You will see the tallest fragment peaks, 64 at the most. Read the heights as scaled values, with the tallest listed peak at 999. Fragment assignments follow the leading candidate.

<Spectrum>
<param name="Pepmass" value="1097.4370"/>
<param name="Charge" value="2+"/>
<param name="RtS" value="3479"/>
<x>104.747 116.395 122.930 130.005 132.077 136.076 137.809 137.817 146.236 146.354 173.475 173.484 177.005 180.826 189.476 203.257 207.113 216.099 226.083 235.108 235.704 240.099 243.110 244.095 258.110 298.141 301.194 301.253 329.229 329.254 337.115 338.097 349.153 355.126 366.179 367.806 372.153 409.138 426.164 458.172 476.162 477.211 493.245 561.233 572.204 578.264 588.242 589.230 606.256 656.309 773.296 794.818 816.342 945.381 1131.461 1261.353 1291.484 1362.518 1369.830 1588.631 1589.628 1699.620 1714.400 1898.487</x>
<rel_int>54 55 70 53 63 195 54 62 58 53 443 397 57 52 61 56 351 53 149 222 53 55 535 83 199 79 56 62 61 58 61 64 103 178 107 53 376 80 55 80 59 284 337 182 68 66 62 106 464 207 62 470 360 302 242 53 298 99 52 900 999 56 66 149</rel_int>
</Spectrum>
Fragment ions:
493.245,y4
656.309,y5
816.342,y6
945.381,y7
1131.461,y8
1291.484,y9
1362.518,y10
1588.631,y12
794.818,y12^2+
235.108,b2
349.153,b3
477.211,b4
606.256,b5
588.242,b5-H2O
589.230,b5-NH3
207.113,a2
240.099,QE-H2O internal
243.110,NQ internal
258.110,QE internal
298.141,PEA internal
372.153,NQE internal
458.172,PEAC[Carbamidomethyl] internal
476.162,C[Carbamidomethyl]WE internal
773.296,PEAC[Carbamidomethyl]WE internal
136.076,imm Y
1589.628,y12 13C
Peptide call: AYNQEPEAC[Carbamidomethyl]WEC[Carbamidomethyl]YSC[Carbamidomethyl]VK (0.99)
PTMs: carbamidomethylation on C9, carbamidomethylation on C12 and carbamidomethylation on C15 | Molecular formula: C93H132N24O32S3 | Calculated monoisotopic mass: 2192.8602 Da | Error: -0.3 ppm | From protein: Adenylylsulphate reductase, beta subunit (aprB, Q72DT3) | Organism: Nitratidesulfovibrio vulgaris | Measured neutral mass: 2192.859 Da

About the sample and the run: Material from Nitratidesulfovibrio vulgaris str. Hildenborough was analysed. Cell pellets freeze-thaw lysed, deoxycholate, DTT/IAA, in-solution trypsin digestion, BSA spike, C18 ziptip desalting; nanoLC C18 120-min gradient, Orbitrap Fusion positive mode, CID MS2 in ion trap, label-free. Conditions of this sample: strain: Hildenborough DSM 644; material: whole cell pellet; treatment: no sulfamethoxazole; dose: 0 µM; medium: hydrogen, acetate, sulfate; time: day 31, late stationary phase; extract: tryptic digest of crude extract. The proteins had been digested by trypsin. The fragmentation method was HCD, and the measurements were made on Orbitrap Fusion.